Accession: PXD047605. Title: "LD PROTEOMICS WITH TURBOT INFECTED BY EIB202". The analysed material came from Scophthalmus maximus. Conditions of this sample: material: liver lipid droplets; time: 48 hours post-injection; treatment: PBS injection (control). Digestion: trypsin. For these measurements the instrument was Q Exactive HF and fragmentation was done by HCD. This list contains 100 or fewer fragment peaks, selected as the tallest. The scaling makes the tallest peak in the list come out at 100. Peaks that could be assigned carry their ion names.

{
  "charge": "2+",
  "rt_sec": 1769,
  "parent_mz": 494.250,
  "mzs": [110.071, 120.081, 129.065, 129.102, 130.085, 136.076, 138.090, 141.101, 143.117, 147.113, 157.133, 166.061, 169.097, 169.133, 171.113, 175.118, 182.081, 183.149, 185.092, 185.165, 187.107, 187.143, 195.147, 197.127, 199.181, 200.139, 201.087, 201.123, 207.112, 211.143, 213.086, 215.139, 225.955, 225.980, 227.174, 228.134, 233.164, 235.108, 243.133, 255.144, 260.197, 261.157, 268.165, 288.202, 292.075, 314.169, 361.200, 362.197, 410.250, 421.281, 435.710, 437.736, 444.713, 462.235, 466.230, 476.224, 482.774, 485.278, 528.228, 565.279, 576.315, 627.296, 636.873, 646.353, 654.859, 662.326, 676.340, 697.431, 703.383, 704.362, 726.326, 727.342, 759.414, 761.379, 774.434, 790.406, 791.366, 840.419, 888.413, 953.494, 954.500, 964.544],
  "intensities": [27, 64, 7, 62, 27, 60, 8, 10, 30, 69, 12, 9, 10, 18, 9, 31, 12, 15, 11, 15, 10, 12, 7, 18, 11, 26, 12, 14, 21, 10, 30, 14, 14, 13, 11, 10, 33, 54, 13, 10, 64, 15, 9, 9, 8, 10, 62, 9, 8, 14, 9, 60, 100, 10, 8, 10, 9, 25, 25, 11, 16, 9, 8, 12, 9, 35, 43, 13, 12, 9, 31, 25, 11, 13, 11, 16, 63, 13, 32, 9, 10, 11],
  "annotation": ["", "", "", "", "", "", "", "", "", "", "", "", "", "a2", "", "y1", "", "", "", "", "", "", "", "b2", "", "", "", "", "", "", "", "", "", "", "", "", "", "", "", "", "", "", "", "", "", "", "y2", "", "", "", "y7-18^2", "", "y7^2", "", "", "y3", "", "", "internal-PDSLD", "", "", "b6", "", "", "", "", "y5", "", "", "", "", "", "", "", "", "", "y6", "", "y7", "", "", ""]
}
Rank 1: VPDSLDWR
Conf.: 0.99
Theoretical neutral mass: 986.4821 Da | Intensity explained: 24% | Bonds covered: 6 of 7 | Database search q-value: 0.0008